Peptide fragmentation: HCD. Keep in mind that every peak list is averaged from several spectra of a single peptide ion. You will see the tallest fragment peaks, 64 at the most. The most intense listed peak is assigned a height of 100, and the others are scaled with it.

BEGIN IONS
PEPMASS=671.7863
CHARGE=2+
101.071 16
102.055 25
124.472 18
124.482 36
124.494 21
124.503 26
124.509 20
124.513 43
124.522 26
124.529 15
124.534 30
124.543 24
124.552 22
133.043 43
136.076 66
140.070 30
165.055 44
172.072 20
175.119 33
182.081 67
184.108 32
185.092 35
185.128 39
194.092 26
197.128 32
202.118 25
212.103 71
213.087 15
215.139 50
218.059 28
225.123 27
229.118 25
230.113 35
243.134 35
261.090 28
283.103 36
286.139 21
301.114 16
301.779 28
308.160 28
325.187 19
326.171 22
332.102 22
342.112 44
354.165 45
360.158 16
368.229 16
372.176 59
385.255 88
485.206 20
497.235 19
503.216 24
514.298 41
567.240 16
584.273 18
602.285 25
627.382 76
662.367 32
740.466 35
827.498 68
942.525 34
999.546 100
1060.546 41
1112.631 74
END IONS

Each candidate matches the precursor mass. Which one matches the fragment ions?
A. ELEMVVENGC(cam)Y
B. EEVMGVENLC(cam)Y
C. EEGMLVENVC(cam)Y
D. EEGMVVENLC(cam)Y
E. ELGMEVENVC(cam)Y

Choose A, ELEMVVENGC(cam)Y.

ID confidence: 99%
Identified fragments: 102.055 [a1], 133.043 [Imm-C(cam)], 136.076 [Imm-Y], 182.081 [y1], 215.139 [a2], 225.123 [b2-H2O], 243.134 [b2], 283.103 [int. ENG-H2O], 301.114 [int. ENG], 332.102 [int. NGC(cam)], 342.112 [y2], 354.165 [b3-H2O], 360.158 [int. EMV], 372.176 [b3], 485.206 [b4-H2O], 503.216 [b4], 584.273 [b5-H2O], 602.285 [b5]